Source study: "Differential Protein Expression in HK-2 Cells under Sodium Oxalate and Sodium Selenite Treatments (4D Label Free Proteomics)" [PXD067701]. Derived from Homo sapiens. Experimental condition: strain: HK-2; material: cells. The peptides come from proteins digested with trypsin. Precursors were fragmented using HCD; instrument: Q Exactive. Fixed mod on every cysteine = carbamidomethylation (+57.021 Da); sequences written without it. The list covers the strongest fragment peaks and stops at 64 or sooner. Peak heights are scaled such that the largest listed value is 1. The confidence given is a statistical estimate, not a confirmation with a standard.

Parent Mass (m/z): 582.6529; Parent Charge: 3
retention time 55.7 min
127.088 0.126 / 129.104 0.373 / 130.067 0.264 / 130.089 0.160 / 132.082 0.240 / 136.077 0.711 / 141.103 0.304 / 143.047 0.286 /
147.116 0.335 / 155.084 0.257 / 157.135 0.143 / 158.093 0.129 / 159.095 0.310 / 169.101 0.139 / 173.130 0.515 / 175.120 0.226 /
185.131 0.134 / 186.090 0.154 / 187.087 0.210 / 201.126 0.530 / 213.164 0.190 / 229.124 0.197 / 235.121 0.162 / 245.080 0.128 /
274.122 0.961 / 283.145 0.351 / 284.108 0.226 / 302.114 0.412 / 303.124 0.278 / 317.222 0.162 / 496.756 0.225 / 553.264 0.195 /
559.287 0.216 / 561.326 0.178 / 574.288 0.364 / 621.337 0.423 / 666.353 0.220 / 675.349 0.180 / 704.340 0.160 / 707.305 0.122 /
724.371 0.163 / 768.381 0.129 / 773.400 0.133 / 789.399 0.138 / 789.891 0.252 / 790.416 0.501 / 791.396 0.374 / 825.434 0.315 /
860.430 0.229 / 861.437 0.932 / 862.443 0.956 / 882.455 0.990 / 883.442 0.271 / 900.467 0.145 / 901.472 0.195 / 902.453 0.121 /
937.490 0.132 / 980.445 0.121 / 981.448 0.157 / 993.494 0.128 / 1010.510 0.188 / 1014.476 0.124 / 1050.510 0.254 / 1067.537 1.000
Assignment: SLVPHNYGLVLYENK
P(correct): 0.60
Neutral mass: 1744.937 Da
Annotated peaks: y1 147.12 | y4 553.26 | y5 666.35 | y11 2+ 675.35 | y13 2+ 773.40 | b2 201.13 | y1-H2O 129.10 | y1-NH3 130.09 | y3-NH3 2+ 187.09 | b14-H2O 2+ 791.40 | a2 173.13 | immonium Y 136.08